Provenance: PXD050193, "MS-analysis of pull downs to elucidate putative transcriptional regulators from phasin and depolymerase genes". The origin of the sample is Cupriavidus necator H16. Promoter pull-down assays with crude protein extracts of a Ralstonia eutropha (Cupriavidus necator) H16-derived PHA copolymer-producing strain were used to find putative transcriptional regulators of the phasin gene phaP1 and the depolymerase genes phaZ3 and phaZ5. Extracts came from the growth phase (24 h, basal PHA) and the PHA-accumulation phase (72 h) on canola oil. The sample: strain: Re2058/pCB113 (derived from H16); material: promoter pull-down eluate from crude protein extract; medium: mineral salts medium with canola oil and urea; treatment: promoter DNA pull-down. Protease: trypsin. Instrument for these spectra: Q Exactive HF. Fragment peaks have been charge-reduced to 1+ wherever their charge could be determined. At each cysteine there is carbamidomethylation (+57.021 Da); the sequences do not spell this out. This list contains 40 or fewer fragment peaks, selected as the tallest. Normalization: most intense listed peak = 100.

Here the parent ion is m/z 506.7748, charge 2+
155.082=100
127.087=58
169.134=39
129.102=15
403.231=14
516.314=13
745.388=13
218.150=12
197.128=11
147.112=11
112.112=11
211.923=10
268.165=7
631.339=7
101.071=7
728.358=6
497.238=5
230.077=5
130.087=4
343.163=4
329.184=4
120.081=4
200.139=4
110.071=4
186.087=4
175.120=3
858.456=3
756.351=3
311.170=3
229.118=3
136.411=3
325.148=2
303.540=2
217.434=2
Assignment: (+26.02)-AGLNDLGQAK
Conf.: 90%
Other contenders: none
Modifications: an acetaldehyde adduct on the N-terminus | Matched intensity: 75% | Bonds covered: 7 of 9 | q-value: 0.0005 | Source protein: Chaperonin GroEL (groEL, Q0KDR7) | Residues: 312-321 | Protein's organism: Cupriavidus necator
Annotated peaks: {"147.112": "y1", "218.150": "y2", "403.231": "y4", "516.314": "y5", "631.339": "y6", "745.388": "y7", "858.456": "y8", "155.082": "b2", "268.165": "b3", "497.238": "b5", "129.102": "y1-H2O", "130.087": "y1-NH3", "200.139": "y2-H2O", "329.184": "y3-NH3", "728.358": "y7-NH3", "127.087": "a2", "186.087": "GQ internal", "229.118": "DL internal", "230.077": "ND internal", "343.163": "LND internal", "101.071": "Imm-Q"}